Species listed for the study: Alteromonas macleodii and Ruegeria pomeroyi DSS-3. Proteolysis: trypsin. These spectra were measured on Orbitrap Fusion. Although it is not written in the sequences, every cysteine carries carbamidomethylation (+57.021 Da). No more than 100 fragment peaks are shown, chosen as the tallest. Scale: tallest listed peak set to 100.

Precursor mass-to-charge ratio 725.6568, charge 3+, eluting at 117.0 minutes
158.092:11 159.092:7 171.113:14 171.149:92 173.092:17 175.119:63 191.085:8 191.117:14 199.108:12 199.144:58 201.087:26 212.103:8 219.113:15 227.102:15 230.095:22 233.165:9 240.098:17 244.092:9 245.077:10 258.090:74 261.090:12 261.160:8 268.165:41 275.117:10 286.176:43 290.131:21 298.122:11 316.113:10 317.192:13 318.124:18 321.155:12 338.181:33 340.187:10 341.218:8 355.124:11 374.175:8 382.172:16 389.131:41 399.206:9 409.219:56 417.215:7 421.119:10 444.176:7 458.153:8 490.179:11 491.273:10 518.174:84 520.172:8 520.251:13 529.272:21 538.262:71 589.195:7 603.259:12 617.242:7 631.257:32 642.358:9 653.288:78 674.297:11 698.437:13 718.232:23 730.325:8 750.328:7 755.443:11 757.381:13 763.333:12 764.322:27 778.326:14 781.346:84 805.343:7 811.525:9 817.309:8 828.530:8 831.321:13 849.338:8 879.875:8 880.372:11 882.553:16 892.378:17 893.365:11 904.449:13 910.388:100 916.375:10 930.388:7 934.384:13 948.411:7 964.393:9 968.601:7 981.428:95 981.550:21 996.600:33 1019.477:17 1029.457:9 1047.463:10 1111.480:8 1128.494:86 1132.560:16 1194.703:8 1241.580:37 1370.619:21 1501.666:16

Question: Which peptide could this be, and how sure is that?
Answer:
* VVSMPCMELFAEQDEAYR | secure, 99%

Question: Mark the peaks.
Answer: 158.092 (y(1)-17), 171.149 (a(2)), 173.092 (internal AE-28), 175.119 (y(1)), 191.117 (internal FA-28), 199.144 (b(2)), 201.087 (internal AE), 219.113 (internal FA), 230.095 (internal PC-28), 233.165 (internal LF-28), 244.092 (internal QD), 245.077 (internal DE), 258.090 (internal PC), 261.090 (internal ME), 261.160 (internal LF), 268.165 (b(3)-18), 286.176 (b(3)), 316.113 (internal DEA), 321.155 (y(2)-17), 338.181 (y(2)), 374.175 (internal MEL), 382.172 (y(6)-18^2), 389.131 (internal MPC), 399.206 (b(4)-18), 409.219 (y(3)), 417.215 (b(4)), 421.119 (internal CME), 518.174 (internal PCME), 520.172 (internal MPCM), 520.251 (y(4)-18), 538.262 (y(4)), 631.257 (internal PCMEL), 653.288 (y(5)), 674.297 (b(6)), 763.333 (y(6)-18), 764.322 (y(6)-17), 778.326 (internal PCMELF), 781.346 (y(6)), 805.343 (b(7)), 879.875 (y(14)^2), 880.372 (y(14)^2 M+1), 892.378 (y(7)-18), 893.365 (y(7)-17), 910.388 (y(7)), 916.375 (b(8)-18), 934.384 (b(8)), 964.393 (y(8)-17), 981.428 (y(8)), 1019.477 (a(9)), 1029.457 (b(9)-18), 1047.463 (b(9)), 1128.494 (y(9)), 1241.580 (y(10)), 1370.619 (y(11)), 1501.666 (y(12))
Another precursor seems to contribute: RPIIFALANPTPEILPDAAR/3 at m/z 725.75, with 317.192 (y(3)), 529.272 (y(5)), 642.358 (y(6)), 698.437 (b(6)), 755.443 (y(7)), 882.553 (b(8)), 996.600 (b(9)), 1194.703 (b(11))